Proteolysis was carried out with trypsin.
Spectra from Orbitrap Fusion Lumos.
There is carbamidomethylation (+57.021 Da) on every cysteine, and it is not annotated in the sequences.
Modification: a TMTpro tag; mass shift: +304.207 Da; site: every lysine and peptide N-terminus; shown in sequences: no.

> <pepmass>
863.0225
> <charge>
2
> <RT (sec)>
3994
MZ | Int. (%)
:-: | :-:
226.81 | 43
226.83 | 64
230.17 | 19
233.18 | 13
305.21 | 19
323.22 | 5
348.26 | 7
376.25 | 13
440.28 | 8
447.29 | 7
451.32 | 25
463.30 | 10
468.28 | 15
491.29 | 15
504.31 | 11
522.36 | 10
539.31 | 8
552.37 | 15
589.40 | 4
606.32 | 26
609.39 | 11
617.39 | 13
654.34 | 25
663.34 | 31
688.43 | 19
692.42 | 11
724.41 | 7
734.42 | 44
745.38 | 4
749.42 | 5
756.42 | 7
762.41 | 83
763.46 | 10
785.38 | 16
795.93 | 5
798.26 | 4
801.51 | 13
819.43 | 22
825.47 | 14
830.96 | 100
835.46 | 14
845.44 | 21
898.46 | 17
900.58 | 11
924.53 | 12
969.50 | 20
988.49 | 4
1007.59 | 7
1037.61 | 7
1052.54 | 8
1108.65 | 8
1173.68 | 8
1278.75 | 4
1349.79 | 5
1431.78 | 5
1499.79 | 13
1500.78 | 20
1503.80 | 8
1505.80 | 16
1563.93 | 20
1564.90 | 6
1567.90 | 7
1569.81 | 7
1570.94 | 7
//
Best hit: AAGIAIVTGDTK (prob. 99%)
Modifications: only the fixed ones; Mass error: -1.4 ppm; Matched intensity: 21%; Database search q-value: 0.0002; Residues the ladder does not order: G9-D10
Assignments: 305.21 whole tag; 348.26 a1; 376.25 b1; 447.29 b2; 451.32 y1; 504.31 b3; 552.37 y2; 589.40 a4; 617.39 b4; 688.43 b5; 724.41 y4; 801.51 b6; 825.47 y5; 900.58 b7; 924.53 y6; 1037.61 y7; 1108.65 y8; 1173.68 b10; 1278.75 y10; 1349.79 y11
Looks chimeric with: YADMLAM(ox)SAK, charge 2, m/z 862.96; its peaks: 522.36 y2; 539.31 b2; 609.39 y3; 654.34 b3; 756.42 y4; 785.38 b4; 898.46 b5; 969.50 b6